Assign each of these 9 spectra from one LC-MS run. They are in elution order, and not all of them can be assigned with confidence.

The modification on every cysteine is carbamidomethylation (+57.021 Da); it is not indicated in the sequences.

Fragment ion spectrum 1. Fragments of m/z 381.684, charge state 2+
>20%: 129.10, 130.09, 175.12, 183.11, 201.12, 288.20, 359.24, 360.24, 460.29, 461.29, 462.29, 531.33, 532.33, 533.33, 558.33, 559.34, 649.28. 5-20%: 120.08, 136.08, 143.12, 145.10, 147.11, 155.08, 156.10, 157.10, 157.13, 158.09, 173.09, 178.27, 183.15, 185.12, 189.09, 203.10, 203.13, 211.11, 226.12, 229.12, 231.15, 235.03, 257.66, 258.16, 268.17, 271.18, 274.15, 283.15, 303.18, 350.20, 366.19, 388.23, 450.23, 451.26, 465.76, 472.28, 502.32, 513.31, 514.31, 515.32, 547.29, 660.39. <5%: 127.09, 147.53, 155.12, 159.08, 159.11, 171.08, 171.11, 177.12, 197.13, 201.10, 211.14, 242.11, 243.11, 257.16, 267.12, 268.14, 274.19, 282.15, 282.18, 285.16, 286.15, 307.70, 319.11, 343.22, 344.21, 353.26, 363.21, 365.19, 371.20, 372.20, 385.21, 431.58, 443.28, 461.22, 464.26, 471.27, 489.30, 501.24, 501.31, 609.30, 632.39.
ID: no peptide assigned
Observed mass: 761.353 Da

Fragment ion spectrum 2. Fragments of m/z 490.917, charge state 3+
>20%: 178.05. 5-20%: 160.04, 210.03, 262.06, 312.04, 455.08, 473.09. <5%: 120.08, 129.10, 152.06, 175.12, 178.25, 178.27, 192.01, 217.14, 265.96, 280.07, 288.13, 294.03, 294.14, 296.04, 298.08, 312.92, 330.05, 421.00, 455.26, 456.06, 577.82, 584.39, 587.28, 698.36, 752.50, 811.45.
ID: no confident match
Observed mass: 1469.729 Da

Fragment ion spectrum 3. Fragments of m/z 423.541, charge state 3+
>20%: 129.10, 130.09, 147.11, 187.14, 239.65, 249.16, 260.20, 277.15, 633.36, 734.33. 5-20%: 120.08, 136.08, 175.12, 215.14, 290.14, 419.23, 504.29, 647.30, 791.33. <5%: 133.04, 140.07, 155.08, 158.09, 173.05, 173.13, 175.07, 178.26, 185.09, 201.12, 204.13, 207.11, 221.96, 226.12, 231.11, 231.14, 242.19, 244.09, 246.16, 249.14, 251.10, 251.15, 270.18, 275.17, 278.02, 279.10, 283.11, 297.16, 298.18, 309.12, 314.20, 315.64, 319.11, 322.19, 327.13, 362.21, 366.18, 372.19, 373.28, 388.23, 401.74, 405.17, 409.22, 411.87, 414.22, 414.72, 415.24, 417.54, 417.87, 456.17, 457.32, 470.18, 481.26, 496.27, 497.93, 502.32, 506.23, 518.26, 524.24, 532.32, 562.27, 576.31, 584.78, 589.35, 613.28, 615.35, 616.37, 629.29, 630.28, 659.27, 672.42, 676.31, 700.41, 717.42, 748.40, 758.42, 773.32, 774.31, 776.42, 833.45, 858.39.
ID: unassigned
Observed mass: 1267.601 Da

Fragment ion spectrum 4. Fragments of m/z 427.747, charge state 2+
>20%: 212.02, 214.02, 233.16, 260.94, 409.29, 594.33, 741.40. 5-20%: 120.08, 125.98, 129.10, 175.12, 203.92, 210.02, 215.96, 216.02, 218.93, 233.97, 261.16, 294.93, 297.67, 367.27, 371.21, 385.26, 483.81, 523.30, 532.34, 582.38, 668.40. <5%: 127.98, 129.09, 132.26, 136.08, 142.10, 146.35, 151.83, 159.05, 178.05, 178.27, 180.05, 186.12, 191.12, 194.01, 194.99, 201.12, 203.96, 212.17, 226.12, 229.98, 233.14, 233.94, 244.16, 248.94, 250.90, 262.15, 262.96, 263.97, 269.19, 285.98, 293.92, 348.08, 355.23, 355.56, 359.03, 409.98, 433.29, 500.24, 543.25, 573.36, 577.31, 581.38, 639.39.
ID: no confident match
Observed mass: 853.479 Da

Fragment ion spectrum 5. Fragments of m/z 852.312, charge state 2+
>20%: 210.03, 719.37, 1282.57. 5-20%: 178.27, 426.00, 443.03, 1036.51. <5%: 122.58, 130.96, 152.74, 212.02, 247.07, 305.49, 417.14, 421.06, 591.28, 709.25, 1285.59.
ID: no peptide assigned
Observed mass: 1702.609 Da

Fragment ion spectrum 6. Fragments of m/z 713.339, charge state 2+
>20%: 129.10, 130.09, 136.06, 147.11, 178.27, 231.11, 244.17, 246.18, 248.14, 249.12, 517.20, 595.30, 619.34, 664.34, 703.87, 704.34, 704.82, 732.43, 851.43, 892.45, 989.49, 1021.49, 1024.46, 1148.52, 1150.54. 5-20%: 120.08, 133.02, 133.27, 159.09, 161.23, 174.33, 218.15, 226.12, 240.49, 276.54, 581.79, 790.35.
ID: QFEECISQSAVK (0.98)
Monoisotopic mass: 1424.6606 Da | Observed mass: 1424.663 Da
Ions assigned: 147.11 (y1) | 246.18 (y2) | 619.34 (y6) | 732.43 (y7) | 892.45 (y8) | 1021.49 (y9) | 1150.54 (y10) | 129.10 (y1-H2O) | 130.09 (y1-NH3) | 517.20 (b4-NH3) | 248.14 (a2) | 704.34 (p-H2O(2+)) | 704.82 (p-NH3(2+)) | 120.08 (Imm-F)

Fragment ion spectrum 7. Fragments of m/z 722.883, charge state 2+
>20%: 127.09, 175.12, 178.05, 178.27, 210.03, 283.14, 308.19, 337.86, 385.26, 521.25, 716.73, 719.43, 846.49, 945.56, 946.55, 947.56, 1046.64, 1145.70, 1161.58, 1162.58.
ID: none found
Observed mass: 1443.751 Da

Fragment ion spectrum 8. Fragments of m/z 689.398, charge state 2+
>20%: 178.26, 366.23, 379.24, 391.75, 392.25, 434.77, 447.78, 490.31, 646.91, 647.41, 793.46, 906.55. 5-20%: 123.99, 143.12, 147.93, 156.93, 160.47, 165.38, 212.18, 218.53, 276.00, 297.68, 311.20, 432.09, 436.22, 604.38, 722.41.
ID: no reliable match
Observed mass: 1376.781 Da

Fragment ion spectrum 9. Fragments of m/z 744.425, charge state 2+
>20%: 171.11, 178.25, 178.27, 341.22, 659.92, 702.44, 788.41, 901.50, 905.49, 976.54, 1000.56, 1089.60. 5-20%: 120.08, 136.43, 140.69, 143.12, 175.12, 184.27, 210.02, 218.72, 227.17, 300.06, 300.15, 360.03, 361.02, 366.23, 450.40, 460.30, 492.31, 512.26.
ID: LLNFVLPNMTLGR (0.90)
Monoisotopic mass: 1486.8330 Da | Observed mass: 1486.835 Da
Ions assigned: 175.12 (y1) | 788.41 (y7) | 901.50 (y8) | 1000.56 (y9) | 227.17 (b2) | 341.22 (b3) | 120.08 (Imm-F)

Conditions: Organism of origin: Mus musculus. Sample conditions: material: liver; time: adult; extract: 80S ribosome (monosome) proteins. Proteolysis: trypsin. Spectra were acquired by HCD fragmentation; the instrument was Orbitrap Fusion Lumos.